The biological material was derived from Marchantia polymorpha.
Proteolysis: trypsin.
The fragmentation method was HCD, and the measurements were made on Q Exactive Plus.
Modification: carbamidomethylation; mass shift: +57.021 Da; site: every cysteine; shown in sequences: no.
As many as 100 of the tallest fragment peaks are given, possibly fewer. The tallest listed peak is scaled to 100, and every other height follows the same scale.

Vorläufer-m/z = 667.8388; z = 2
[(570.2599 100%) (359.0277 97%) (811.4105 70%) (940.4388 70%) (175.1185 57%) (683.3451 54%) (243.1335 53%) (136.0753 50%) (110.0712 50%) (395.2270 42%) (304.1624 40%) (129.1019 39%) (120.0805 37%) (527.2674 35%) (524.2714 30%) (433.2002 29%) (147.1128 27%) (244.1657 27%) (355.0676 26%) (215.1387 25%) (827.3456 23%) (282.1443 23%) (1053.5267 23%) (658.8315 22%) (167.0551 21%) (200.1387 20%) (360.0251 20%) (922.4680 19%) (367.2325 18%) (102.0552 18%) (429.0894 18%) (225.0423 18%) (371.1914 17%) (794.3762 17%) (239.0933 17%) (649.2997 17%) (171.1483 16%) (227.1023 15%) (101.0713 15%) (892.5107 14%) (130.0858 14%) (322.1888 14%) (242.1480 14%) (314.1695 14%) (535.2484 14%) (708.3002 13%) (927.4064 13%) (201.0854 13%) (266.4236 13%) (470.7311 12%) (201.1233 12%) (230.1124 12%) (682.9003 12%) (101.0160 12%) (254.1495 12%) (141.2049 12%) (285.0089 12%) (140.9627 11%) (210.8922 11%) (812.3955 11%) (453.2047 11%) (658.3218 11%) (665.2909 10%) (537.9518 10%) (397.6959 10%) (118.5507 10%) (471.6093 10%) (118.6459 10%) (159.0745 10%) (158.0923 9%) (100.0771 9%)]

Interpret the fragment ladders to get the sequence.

Precursor: m/z 667.8388; charge: 2+; neutral mass: 1333.663 Da.

The y ions, taken from the C-terminus, build up from water plus a proton (19.018):
y1 175.1185: +156.1007 = R
y2 304.1624: +129.0439 = E
y3 433.2002: +129.0378 = E
y4 570.2599: +137.0597 = H
y5 683.3451: +113.0852 = L/I
y6 811.4105: +128.0654 = Q
y7 940.4388: +129.0283 = E
y8 1053.5267: +113.0879 = L/I
Last y ion to whole peptide (MH+): 281.14 = an unresolved gap

The b series is read from the N-terminus and starts from a proton (1.007):
b? 282.1443: +281.1370 = an unresolved gap
b? 395.2270: +113.0827 = L/I
b? 524.2714: +129.0444 = E

So far the sequence reads [281.1370]LEQLHEER, with masses in place of the unread parts. L stands for leucine or isoleucine, which have the same mass.

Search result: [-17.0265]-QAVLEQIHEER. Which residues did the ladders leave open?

- [-17.0265]-QAV: calculated 281.138, observed 281.1370
Whole peptide: calculated 1333.663 Da, measured 1333.663.

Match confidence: 0.99
Peak assignments: {"175.12": "y1", "304.16": "y2", "433.20": "y3", "570.26": "y4", "683.35": "y5", "811.41": "y6", "940.44": "y7", "470.73": "y7^2+", "1053.53": "y8", "527.27": "y8^2+", "282.14": "b3", "395.23": "b4", "524.27": "b5", "158.09": "y1-NH3", "794.38": "y6-NH3", "397.70": "y6-NH3^2+", "254.15": "a3", "367.23": "a4", "658.83": "prec-H2O^2+", "215.14": "int(LE-CO)", "242.15": "int(QI)", "243.13": "int(LE)", "371.19": "int(LEQ)", "101.07": "Q immonium", "102.06": "E immonium", "110.07": "H immonium"}